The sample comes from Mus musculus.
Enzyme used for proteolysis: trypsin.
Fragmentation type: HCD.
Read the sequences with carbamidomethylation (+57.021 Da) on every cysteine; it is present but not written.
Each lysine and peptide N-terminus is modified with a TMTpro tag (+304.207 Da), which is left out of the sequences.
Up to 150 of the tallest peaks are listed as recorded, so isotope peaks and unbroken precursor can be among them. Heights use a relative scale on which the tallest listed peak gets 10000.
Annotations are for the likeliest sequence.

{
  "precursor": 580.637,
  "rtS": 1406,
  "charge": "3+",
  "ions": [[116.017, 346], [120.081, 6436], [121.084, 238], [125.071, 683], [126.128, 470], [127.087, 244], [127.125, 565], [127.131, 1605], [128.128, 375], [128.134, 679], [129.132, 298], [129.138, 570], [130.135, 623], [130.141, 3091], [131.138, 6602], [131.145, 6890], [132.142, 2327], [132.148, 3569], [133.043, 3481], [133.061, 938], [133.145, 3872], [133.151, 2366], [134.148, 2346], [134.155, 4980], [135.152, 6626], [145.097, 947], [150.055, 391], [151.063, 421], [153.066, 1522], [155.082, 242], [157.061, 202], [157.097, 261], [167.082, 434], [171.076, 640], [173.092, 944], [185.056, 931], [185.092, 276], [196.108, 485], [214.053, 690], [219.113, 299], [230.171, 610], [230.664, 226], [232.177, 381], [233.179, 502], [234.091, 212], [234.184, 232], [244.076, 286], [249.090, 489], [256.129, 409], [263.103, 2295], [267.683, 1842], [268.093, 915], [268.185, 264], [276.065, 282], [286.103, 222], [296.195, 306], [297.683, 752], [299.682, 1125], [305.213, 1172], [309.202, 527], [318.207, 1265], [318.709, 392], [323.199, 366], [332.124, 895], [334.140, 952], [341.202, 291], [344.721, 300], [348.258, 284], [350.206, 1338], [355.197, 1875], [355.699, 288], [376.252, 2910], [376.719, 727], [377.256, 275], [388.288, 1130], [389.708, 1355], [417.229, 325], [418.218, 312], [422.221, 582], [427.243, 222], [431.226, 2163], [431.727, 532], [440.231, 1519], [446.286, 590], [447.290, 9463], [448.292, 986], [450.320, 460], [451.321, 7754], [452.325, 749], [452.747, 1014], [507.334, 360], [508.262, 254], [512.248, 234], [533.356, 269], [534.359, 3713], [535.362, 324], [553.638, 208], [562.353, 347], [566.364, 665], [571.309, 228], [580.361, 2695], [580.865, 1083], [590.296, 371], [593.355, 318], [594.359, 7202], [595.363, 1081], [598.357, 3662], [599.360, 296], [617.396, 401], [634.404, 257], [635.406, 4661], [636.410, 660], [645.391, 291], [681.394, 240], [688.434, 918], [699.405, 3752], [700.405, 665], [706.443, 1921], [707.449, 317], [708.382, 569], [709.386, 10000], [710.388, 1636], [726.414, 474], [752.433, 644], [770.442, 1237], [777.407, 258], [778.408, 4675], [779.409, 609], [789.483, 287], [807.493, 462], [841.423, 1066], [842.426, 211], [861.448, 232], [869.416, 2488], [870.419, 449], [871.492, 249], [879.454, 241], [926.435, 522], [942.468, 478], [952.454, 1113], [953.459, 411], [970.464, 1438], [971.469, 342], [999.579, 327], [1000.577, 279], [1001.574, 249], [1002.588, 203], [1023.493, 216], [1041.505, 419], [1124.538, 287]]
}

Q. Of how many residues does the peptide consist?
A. Residues: 10.

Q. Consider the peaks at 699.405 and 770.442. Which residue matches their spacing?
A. Delta = 71.037; match: alanine (A) (residue mass 71.037).

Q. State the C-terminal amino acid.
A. Lysine, K.

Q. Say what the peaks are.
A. y1+ +K (451.32), y2+ +M(+15.99) (598.36), y2++ (299.68), y3+ +T (699.41), y3++ (350.21), y4+ +A (770.44), y5+ +T (871.49), b1+ +A (376.25), b2+ +A (447.29), b3+ +F (594.36), b4+ +D (709.39), b5+ +C (869.42), b6+ +T (970.46), b7+ +A (1041.51), y2-CH4SO+ (534.36), y2-CH4SO++ (267.68), y3-CH4SO+ (635.41), y3-H2O+ (681.39), y3-CH4SO++ (318.21), y3-H2O++ (341.20), y4-CH4SO+ (706.44), y4-H2O+ (752.43), y4-H2O++ (376.72), y5-CH4SO+ (807.49), y5-H2O++ (427.24), b6-H2O+ (952.45), b7-H2O+ (1023.49), b8-H2O+ (1124.54), a1+ (348.26), a3+ (566.36), a5+ (841.42), a6+ (942.47), TA-CO internal (145.10), TA-H2O internal (155.08), TA internal (173.09), AF internal (219.11), TM(+15.99) internal (249.09), FD internal (263.10), DC internal (276.07), AFD internal (334.14), immonium F (120.08), immonium C(cam) (133.04), cleaved tag (305.21), reporter ion (126.13), reporter ion (127.13), reporter ion (127.13), reporter ion (128.13), reporter ion (128.13), reporter ion (129.13), reporter ion (129.14), reporter ion (130.14), reporter ion (130.14), reporter ion (131.14), reporter ion (131.15), reporter ion (132.14), reporter ion (132.15), reporter ion (133.15), reporter ion (133.15), reporter ion (134.15), reporter ion (134.16), reporter ion (135.15), immonium F isotope (121.08), y2-CH4SO++ isotope (268.19), y3-CH4SO++ isotope (318.71), b1+ isotope (377.26), b2+ isotope (448.29), y1+ isotope (452.33), y2-CH4SO+ isotope (535.36), b3+ isotope (595.36), y2+ isotope (599.36), y3-CH4SO+ isotope (636.41), y3+ isotope (700.41), y4-CH4SO+ isotope (707.45), b4+ isotope (710.39), a5+ isotope (842.43), b5+ isotope (870.42), b6-H2O+ isotope (953.46), b6+ isotope (971.47)

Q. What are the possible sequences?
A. AAFDCTATM(+15.99)K (0.99)

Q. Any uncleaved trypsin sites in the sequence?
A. No, none.